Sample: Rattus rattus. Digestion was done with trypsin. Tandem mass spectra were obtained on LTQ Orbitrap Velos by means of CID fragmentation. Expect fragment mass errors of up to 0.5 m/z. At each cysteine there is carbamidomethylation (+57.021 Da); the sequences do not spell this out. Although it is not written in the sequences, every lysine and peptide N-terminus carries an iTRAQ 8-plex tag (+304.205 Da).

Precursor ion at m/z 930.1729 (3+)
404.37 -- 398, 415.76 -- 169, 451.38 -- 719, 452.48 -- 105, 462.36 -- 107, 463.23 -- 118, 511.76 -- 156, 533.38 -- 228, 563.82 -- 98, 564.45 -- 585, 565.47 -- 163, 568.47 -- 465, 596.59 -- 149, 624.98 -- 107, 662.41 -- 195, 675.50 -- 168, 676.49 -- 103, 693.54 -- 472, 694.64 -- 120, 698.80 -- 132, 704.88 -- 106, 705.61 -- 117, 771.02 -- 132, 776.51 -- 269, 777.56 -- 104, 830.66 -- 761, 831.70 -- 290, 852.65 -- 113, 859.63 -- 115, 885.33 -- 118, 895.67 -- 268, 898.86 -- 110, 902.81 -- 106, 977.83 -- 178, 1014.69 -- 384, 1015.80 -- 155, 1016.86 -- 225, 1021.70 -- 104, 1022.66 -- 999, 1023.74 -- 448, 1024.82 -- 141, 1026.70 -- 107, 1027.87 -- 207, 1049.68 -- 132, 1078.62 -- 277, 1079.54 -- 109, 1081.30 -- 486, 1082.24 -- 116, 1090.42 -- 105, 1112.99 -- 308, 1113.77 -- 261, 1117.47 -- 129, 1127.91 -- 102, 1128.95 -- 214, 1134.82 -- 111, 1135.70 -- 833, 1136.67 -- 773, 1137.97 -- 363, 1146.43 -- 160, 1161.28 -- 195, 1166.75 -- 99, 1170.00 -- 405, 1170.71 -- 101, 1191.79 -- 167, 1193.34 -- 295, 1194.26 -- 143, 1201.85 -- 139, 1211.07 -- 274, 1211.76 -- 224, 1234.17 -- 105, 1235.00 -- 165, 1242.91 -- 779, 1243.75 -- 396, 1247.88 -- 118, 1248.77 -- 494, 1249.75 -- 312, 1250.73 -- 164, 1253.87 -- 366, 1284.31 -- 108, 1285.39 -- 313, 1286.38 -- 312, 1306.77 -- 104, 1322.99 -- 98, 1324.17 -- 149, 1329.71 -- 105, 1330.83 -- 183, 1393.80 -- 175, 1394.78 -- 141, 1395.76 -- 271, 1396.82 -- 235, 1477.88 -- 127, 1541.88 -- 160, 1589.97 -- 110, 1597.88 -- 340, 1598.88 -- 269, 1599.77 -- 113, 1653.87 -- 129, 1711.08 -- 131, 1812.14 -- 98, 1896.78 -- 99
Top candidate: VEENFVILFSDLTM[Oxidation]HELK [99%]
Elemental formula: C113[13C]14H202N28[15N]2O37S; Error: -0.3 ppm; Bond coverage: 16 of 17
Peaks accounted for: 451.38 y1, 564.45 y2, 693.54 y3, 830.66 y4, 1078.62 y6, 1191.79 y7, 596.59 y7^2, 1306.77 y8, 1393.80 y9, 771.02 y10^2, 1653.87 y11, 1128.95 y16^2, 1193.34 y17^2, 404.37 b1, 533.38 b2, 662.41 b3, 776.51 b4, 1022.66 b6, 1135.70 b7, 568.47 b7^2, 1248.77 b8, 1395.76 b9, 698.80 b9^2, 1597.88 b11, 1711.08 b12, 1812.14 b13, 1112.99 b16^2, 1170.00 b17^2, 675.50 y3-H2O, 452.48 y1 iso1, 565.47 y2 iso1, 694.64 y3 iso1, 777.56 b4 iso1, 831.70 y4 iso1, 1023.74 b6 iso1, 1079.54 y6 iso1, 1249.75 b8 iso1, 1394.78 y9 iso1, 1396.82 b9 iso1, 1598.88 b11 iso1